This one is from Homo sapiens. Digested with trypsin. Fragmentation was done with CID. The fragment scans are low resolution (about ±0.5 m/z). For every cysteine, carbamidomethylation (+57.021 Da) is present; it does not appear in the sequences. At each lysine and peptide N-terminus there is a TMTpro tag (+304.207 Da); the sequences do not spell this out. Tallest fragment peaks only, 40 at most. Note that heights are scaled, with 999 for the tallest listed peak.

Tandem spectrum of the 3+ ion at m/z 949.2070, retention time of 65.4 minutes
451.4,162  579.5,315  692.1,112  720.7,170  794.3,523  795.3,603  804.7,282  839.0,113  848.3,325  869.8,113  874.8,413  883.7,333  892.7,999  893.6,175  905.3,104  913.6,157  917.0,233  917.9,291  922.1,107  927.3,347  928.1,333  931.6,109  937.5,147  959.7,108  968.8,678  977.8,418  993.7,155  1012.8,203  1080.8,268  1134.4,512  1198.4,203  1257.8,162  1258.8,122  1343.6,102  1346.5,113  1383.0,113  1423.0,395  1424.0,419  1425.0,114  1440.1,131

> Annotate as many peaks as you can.
451.4 y(1), 579.5 y(3), 795.3 y(5), 892.7 y(6), 993.7 y(7), 1080.8 y(8), 917.9 y(17)^2, 913.6 b(5), 1012.8 b(6), 1383.0 b(10), 692.1 b(10)^2, 1440.1 b(11), 720.7 b(11)^2, 804.7 b(13)^2, 848.3 b(14)^2, 883.7 b(15)^2, 927.3 b(16)^2, 977.8 b(17)^2, 1134.4 b(20)^2, 1198.4 b(22)^2, 839.0 b(14)-H2O^2, 874.8 b(15)-H2O^2, 968.8 b(17)-H2O^2, 893.6 y(6)+i

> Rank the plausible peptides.
IRPLEVPTTAGPASASTPTDGAK
Estimated confidence: 99%
Other possibilities: none

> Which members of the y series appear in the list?
y1, y3, y5, y6, y7, y8 and y17.

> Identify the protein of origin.
Proline-rich protein 12 (PRR12, Q9ULL5), residues 1176 to 1198.

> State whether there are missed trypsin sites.
It has none.